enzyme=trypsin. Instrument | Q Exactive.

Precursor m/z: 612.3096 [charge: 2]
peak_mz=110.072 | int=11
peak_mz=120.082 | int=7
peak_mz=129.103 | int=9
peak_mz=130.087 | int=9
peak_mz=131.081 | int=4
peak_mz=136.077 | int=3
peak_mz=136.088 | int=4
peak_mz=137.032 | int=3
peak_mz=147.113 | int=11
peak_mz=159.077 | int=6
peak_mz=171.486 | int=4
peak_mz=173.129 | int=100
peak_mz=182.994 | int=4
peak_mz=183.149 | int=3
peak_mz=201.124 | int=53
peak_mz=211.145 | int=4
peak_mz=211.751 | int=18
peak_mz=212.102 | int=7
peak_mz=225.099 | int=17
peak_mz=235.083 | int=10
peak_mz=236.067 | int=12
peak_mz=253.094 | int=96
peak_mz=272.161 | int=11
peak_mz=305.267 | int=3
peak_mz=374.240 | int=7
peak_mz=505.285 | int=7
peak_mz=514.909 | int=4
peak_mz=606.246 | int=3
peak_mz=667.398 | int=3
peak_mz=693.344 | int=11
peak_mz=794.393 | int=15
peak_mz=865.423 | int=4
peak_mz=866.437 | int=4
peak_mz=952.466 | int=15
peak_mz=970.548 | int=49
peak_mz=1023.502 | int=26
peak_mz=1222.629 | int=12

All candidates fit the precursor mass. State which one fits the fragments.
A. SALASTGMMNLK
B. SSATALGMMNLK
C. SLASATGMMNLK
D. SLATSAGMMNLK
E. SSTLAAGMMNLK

Answer: C

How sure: 99%
Labelled peaks: 173.129 [a2], 201.124 [b2], 1023.502 [y10], 952.466 [y9], 794.393 [y7], 147.113 [y1], 693.344 [y6], 272.161 [b3], 129.103 [y1-H2O], 130.087 [y1-NH3], 374.240 [y3], 505.285 [y4], 159.077 [internal-AS], 865.423 [y8], 131.081 [internal-AS-CO]